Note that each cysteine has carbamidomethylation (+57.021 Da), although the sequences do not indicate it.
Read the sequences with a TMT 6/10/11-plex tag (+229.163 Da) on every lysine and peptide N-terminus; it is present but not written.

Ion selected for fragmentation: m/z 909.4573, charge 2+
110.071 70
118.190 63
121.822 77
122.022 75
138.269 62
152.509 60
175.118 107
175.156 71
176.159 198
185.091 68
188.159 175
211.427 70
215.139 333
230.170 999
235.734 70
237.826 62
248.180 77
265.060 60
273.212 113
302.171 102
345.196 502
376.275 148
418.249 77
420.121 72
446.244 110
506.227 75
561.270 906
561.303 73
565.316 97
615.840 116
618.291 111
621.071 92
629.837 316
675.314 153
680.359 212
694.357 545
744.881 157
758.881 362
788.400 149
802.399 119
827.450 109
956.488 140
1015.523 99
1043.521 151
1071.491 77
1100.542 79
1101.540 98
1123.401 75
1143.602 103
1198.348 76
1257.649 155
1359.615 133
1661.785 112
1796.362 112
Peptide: DTDGGPKEEESPV (highly likely)
Modified residues: only the fixed ones
Elemental formula: C71[13C]8H126N16[15N]2O30
Error: -5.3 ppm
Backbone bonds with an ion: 10 of 12
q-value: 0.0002
Source protein: Monocarboxylate transporter 1 (SLC16A1, P53985)
Location: 488-500
Species: Homo sapiens
Residues whose order the peaks leave open: P6-K7, P12-V13
Fragment ions: 230.170 = whole tag; 561.270 = b(3); 694.357 = b(9)^2; 345.196 = b(1); 758.881 = b(10)^2; 215.139 = y(2); 629.837 = b(8)^2; 1257.649 = y(10); 675.314 = b(5); 802.399 = b(11)^2; 618.291 = b(4); 446.244 = b(2); 1143.602 = y(8); 302.171 = y(3); 565.316 = b(7)^2; 418.249 = a(2); 185.091 = SP internal

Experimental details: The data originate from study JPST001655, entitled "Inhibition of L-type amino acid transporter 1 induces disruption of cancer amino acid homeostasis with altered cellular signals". Organism: Homo sapiens. Digestion: trypsin. The mass spectrometer used for acquisition was Q Exactive.